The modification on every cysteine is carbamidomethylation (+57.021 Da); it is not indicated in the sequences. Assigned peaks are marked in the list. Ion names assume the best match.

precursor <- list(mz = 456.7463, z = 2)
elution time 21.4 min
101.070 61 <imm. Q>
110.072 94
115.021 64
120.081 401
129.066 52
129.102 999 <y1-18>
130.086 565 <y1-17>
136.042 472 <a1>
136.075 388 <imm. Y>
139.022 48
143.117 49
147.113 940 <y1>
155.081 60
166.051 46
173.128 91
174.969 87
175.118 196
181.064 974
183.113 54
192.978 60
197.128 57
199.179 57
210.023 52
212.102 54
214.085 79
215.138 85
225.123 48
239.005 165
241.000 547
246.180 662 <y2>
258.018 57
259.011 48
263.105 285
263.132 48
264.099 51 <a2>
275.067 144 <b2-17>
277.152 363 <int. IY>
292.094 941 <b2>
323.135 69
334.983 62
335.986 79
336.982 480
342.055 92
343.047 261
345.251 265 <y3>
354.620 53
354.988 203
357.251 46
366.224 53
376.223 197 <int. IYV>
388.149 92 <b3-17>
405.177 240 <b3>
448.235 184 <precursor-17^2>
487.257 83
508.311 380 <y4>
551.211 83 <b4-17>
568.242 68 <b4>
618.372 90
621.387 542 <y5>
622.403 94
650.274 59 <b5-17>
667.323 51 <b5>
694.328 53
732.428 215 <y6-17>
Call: M[+31.9898]QIYVVK (high)
Precursor error: -0.6 ppm; Bonds covered: 5 of 6; Protein's organism: Bacillus subtilis; Neutral mass: 911.478 Da; Order not shown by the fragments: M1-Q2

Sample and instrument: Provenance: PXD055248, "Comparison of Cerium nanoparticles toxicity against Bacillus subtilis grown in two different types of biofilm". The sample derives from Bacillus subtilis. Experimental condition: strain: NCIB3610. Proteolysis: trypsin. Data were collected on Q Exactive.